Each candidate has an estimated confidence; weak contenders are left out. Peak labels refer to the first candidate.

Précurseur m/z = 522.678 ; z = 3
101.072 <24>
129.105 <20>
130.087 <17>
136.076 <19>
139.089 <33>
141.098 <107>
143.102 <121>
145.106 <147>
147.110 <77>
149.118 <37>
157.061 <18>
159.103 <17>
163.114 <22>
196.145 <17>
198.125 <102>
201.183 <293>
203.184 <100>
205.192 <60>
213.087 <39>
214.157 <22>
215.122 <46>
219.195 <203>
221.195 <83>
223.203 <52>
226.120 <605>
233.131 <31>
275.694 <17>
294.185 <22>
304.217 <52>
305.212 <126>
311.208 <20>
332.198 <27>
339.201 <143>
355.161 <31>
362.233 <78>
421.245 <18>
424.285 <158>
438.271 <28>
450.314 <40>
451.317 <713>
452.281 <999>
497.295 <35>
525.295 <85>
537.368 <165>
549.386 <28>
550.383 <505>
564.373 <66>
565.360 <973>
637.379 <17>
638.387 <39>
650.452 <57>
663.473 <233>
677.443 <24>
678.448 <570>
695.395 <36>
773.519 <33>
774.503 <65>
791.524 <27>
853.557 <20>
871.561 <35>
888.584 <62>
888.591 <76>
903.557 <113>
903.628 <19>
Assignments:
  452.281 b1
  565.360 b2
  451.317 y1
  678.448 b3
  550.383 y2
  663.473 y3
  537.368 a2
  424.285 a1
  339.201 int(IPQ)
  305.212 whole tag
  903.557 b5
  774.503 y4-NH3
  888.584 y5
  650.452 a3
  871.561 y5-NH3
  773.519 y4-H2O
  438.271 int(PQIV)
  791.524 y4
  275.694 y2 2+
Peptide candidates:
1. (+304.21)-FIIPQIVK(+304.21) - 99%
Mods: an iTRAQ 8-plex tag on the N-terminus and an iTRAQ 8-plex tag on K8
Elemental formula: C62[13C]14H128N16[15N]2O16
Explained intensity: 62%
Cleavages seen: 7 of 7
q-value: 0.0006
Organism: Homo sapiens
Measured neutral mass: 1565.012 Da
Order taken from the database: none

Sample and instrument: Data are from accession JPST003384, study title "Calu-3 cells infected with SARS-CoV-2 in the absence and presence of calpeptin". The biological source of the sample is Homo sapiens. The sample: strain: Calu-3; material: cells. Cleavage enzyme: trypsin. Instrument of acquisition: TripleTOF 5600.